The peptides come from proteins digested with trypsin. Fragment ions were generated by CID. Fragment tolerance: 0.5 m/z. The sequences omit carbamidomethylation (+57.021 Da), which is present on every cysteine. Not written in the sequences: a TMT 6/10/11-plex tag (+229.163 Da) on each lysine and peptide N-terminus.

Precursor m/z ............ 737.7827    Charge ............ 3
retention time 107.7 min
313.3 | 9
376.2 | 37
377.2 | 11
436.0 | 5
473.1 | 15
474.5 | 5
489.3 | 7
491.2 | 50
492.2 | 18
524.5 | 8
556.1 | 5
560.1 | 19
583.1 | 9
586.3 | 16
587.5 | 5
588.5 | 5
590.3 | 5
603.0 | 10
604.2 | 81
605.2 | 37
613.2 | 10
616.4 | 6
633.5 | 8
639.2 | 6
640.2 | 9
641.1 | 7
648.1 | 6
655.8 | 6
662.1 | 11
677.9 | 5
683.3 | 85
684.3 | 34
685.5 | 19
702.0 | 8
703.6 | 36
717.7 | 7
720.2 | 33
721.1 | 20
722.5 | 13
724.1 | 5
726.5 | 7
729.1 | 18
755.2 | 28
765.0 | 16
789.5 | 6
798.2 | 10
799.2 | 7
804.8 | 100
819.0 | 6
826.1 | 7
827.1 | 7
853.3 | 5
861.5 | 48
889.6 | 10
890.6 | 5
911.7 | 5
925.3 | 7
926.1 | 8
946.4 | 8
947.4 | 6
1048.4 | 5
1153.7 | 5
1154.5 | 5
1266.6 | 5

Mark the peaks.
ion	m/z
y1	376.2
y2	491.2
y3	604.2
y4	703.6
y5	889.6
y6	946.4
y8(2+)	583.1
y9(2+)	639.2
y12(2+)	765.0
b5	683.3
b9(2+)	524.5
b10(2+)	560.1
b11(2+)	633.5
b12(2+)	662.1
b13(2+)	755.2
b14(2+)	804.8
b15(2+)	861.5
y2-H2O	473.1
y3-H2O	586.3
y16-H2O(2+)	926.1
y1 13C	377.2
y2 13C	492.2
y3-H2O 13C	587.5
y3 13C	605.2
b5 13C	684.3
y5 13C	890.6
y6 13C	947.4

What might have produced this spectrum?
ILGGIPGPIAFGWVIDK (99%)

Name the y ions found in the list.
y1, y2, y3, y4, y5, y6, y8, y9 and y12.

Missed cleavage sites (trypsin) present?
None were missed.